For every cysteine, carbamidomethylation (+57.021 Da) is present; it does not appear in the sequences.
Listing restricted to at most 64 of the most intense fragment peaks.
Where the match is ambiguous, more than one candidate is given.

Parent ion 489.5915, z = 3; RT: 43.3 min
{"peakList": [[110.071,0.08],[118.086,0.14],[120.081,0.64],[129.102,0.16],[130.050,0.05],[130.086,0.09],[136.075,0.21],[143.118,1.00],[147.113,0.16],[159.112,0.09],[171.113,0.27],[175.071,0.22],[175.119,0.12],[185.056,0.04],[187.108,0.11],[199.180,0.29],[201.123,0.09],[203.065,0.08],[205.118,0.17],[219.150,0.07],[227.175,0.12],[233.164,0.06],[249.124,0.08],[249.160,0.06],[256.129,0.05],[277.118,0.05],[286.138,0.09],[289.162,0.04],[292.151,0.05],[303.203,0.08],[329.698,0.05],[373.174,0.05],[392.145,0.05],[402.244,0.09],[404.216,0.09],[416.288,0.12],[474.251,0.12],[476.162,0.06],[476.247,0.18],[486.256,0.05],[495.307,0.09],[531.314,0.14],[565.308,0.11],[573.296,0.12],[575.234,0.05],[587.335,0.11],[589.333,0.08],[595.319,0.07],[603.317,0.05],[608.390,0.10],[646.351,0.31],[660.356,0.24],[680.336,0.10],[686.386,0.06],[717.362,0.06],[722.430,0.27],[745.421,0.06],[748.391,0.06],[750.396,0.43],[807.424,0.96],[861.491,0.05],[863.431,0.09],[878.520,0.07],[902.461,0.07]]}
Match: LSRTDLTDYLNR, probability 90%
PTMs: none
Mass error: +0.1 ppm
Share of listed intensity explained: 11%
Bond coverage: 8 of 11
Protein's organism: Mus musculus
Order not fixed by the main ion series: L1-S2, R3-D5
Marked peaks:
136.075: Y immonium
175.119: y1
573.296: b5
565.308: y4
680.336: y5
402.244: y3
201.123: b2
902.461: b8
686.386: b6
289.162: y2

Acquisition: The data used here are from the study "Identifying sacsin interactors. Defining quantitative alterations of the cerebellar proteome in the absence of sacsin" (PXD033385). The study covers Homo sapiens and Mus musculus. Sample details: strain: C57BL/6; material: cerebellum; genotype: Sacs knockout; extract: whole tissue lysate (8 M urea); method: Orbitrap Exploris 480. Proteins were subjected to digestion with trypsin. Precursor fragmentation: HCD.